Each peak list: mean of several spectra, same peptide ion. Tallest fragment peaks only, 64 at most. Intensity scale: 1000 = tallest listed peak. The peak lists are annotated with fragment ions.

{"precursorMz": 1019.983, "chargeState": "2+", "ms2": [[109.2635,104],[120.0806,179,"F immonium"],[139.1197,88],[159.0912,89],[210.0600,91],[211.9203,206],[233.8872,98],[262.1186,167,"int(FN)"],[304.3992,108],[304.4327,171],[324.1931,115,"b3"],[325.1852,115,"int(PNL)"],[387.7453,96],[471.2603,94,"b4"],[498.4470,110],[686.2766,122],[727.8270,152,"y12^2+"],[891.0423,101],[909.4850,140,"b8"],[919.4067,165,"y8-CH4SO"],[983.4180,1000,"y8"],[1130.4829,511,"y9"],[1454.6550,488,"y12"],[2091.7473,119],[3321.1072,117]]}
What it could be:
#1 Q[-17.0265]VIFNPNLFPYENM[+15.9949]EGK: 90%
Mods: cyclisation to pyroglutamate on Q1 and oxidation on M14; Molecular formula: C94H135N21O28S; Calculated mass: 2037.9506 Da

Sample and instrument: Origin (species): Escherichia coli. The fragmentation method was HCD.